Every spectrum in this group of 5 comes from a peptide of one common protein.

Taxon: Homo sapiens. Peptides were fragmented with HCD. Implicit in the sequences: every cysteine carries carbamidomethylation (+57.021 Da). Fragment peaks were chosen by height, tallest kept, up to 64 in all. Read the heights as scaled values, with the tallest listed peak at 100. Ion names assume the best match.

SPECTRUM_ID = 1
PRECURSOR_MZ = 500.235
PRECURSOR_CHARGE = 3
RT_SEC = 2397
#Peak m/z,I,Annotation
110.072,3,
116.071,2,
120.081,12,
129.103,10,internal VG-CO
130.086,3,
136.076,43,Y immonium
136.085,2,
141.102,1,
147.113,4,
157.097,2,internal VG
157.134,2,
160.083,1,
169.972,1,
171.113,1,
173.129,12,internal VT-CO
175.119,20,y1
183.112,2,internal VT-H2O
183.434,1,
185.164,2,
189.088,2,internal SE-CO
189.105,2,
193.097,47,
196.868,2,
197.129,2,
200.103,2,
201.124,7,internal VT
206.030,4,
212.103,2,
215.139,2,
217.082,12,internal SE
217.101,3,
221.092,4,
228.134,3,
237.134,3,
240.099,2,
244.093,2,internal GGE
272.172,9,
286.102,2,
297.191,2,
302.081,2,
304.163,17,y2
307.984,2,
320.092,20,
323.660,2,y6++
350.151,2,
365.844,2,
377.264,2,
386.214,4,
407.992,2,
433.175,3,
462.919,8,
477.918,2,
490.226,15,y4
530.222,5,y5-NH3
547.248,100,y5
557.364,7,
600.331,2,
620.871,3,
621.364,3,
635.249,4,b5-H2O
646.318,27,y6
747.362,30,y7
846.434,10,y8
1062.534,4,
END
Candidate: YSECIVTVGGEER (very strong, 99%)

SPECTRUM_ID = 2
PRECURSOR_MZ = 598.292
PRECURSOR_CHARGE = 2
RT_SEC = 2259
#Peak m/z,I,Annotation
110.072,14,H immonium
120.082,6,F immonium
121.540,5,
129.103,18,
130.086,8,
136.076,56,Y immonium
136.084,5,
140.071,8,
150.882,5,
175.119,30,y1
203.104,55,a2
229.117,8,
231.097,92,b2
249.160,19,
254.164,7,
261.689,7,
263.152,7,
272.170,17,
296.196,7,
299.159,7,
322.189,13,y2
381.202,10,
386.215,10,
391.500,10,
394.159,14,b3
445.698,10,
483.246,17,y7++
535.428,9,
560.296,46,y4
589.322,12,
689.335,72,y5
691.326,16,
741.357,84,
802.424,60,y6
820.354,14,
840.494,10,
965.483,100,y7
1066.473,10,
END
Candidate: TEYLETHFR (very strong, 99%)

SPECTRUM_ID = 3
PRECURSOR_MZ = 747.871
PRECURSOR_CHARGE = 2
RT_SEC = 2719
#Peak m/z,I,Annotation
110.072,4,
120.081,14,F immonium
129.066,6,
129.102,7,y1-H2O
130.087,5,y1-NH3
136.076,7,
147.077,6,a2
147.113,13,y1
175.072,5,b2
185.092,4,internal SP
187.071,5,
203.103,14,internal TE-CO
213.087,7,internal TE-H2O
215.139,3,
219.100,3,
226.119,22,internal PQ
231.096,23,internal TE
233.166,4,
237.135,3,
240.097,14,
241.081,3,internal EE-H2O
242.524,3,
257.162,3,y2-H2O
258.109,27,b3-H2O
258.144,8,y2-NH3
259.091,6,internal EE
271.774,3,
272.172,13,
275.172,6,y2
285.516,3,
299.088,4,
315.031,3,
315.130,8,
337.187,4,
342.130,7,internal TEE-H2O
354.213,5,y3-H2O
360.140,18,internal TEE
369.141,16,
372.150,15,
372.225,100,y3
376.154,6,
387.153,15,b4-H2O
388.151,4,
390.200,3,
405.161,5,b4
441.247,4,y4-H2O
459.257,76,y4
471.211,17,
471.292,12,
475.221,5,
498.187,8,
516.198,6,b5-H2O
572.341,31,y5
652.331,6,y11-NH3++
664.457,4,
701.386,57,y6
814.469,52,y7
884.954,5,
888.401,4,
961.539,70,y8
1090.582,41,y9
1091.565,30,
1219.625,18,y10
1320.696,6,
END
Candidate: SSTEEFLELSPQK (very strong, 99%)

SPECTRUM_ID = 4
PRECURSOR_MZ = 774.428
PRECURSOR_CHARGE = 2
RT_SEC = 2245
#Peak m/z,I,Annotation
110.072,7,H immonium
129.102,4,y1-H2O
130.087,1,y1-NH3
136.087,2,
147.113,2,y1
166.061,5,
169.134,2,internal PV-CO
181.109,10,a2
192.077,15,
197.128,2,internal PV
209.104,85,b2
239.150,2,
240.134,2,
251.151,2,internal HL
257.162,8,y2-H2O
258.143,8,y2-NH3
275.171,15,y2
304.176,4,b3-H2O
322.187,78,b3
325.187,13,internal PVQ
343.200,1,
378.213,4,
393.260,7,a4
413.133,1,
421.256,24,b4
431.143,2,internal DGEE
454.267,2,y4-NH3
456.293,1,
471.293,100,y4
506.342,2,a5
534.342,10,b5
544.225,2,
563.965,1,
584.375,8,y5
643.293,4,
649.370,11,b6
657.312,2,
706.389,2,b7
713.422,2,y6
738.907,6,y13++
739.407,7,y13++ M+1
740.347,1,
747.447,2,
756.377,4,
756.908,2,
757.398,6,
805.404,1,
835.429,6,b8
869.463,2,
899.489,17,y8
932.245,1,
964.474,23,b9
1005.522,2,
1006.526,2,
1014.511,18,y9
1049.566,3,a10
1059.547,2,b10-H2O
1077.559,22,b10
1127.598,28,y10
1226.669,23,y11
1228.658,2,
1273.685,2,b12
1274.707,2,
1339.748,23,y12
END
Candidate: AHLVLDGEEIPVQK (very strong, 99%)

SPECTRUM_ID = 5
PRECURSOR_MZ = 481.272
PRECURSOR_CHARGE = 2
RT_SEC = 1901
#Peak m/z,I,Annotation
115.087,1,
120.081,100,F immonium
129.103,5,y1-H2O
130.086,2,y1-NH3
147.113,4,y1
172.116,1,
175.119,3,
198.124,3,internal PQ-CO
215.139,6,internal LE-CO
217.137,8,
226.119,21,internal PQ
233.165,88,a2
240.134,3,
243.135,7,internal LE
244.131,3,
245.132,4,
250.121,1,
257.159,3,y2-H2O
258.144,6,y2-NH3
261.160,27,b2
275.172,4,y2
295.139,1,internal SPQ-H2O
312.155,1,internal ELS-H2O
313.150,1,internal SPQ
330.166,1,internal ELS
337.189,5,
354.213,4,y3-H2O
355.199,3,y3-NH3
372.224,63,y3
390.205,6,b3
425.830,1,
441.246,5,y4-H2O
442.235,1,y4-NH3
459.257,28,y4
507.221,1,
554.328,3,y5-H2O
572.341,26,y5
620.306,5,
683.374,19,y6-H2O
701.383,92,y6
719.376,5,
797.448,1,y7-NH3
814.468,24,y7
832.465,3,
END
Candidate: FLELSPQK (very strong, 99%)

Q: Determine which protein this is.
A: Gigaxonin (GAN, Q9H2C0).

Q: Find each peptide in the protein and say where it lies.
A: AHLVLDGEEIPVQK (32-45), TEYLETHFR (154-162), SSTEEFLELSPQK (165-177), FLELSPQK (170-177), YSECIVTVGGEER (271-283).

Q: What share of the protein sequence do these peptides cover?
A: Coverage 8% (49/597 residues).